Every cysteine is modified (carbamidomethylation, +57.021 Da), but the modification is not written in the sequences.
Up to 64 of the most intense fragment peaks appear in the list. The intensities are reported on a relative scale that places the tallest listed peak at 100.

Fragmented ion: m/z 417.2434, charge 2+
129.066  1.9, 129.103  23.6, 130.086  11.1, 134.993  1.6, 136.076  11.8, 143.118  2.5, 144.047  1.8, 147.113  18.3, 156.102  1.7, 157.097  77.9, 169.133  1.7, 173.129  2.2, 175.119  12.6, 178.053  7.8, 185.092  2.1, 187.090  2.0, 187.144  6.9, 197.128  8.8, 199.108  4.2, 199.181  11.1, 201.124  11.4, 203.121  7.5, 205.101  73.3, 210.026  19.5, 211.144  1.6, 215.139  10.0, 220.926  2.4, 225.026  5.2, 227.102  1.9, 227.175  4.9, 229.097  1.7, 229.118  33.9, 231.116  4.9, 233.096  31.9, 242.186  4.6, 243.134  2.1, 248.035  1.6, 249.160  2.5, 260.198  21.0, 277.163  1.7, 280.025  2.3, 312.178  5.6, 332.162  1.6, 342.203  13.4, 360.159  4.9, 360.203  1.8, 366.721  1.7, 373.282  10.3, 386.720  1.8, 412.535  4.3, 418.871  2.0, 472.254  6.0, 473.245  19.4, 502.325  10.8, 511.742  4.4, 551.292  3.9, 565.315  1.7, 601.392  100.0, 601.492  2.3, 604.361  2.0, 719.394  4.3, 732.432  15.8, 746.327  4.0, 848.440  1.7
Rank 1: TMVEILK
Confidence: 99%
Modifications: none; Bond coverage: 6 of 6; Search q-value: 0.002; Protein match: RNA polymerase II degradation factor 1 (DDB_G0270388, Q55BS4); Order not shown by the fragments: none
Peak identities:
y1-H2O+ 129.10
y1-NH3+ 130.09
y1+ 147.11
int(IL-CO) 199.18
int(VE-CO) 201.12
int(MV-CO) 203.12
a2+ 205.10
int(EI-CO) 215.14
int(IL) 227.18
int(VE) 229.12
int(MV) 231.12
b2+ 233.10
y2-H2O+ 242.19
int(EI) 243.13
y2+ 260.20
b3+ 332.16
int(VEI) 342.20
int(MVE) 360.16
y6++ 366.72
y3+ 373.28
int(MVEI) 473.25
y4+ 502.33
y5+ 601.39
y6+ 732.43

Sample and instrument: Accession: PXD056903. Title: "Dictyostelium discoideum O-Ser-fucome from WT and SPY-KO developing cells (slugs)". Sample from Dictyostelium discoideum. Experimental condition: strain: AX3; genotype: wild type; treatment: immunoprecipitation with anti-O-Ser-fucose antibody; extract: anti-FOS immunoprecipitate. Peptides were produced with trypsin as the protease. Acquisition: HCD on Q Exactive Plus.